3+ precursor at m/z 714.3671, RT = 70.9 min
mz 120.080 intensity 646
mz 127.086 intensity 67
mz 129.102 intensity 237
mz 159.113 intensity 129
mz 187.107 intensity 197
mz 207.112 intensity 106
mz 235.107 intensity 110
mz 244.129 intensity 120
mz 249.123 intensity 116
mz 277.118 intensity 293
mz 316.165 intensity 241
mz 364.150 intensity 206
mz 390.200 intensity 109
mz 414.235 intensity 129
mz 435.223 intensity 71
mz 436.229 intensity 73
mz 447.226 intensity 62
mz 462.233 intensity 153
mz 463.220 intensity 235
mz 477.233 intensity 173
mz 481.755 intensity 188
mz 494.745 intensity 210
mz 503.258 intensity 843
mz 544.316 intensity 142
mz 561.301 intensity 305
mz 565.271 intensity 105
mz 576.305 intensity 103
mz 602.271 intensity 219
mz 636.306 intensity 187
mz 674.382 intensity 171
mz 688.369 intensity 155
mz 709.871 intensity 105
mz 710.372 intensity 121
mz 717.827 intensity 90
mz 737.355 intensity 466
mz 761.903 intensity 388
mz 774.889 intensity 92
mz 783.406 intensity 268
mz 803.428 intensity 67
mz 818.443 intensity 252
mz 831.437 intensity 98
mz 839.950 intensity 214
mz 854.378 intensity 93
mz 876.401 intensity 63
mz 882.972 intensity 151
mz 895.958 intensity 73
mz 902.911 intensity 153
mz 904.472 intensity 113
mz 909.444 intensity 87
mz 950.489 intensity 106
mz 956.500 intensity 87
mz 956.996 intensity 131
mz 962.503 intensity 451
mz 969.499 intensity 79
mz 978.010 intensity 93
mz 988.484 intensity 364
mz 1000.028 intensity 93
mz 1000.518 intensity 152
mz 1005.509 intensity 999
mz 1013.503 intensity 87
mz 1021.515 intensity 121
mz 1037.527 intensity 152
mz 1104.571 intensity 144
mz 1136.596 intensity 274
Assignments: imm F at 120.080 | a_2 at 159.113 | b_2 at 187.107 | SF-CO internal at 207.112 | SF internal at 235.107 | DK internal at 244.129 | FE-CO internal at 249.123 | FE internal at 277.118 | b_3-H2O at 316.165 | SFE internal at 364.150 | FEL internal at 390.200 | ADKV internal at 414.235 | a_4 at 435.223 | y_3 at 436.229 | LFAD internal at 447.226 | FADK internal at 462.233 | b_4 at 463.220 | SFEL internal at 477.233 | y_8-NH3(2+) at 494.745 | y_8(2+) at 503.258 | y_4 at 565.271 | b_5 at 576.305 | y_5 at 636.306 | y_12(2+) at 709.871 | y_12(2+) iso1 at 710.372 | y_6 at 737.355 | y_13-NH3(2+) at 774.889 | y_13(2+) at 783.406 | y_14-NH3(2+) at 831.437 | y_14(2+) at 839.950 | y_15-NH3(2+) at 895.958 | y_15(2+) at 904.472 | y_16-NH3(2+) at 969.499 | y_16(2+) at 978.010 | y_8-NH3 at 988.484 | y_8 at 1005.509 | y_17(2+) at 1021.515 | b_9 at 1037.527 | y_9 at 1104.571 | b_10 at 1136.596
Putative IDs:
1) VSFELFADKVPK[+43.0058]TAENFR 0.90
Precursor error: -7.4 ppm
Bonds covered: 12 of 17
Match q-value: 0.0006
From protein: Peptidyl-prolyl cis-trans isomerase A (PPIA, P62937)
Organism: Homo sapiens
Stretches of unproven order: A7-K9, P11-K12, N16-R18

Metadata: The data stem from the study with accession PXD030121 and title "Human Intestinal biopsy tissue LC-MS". Sample origin: Homo sapiens. Experimental condition: material: colon biopsy tissue; clinical group: severe ulcerative colitis; treatment: none (no infliximab history). The protease here was trypsin. MS/MS on Orbitrap Exploris 480, fragmentation by HCD.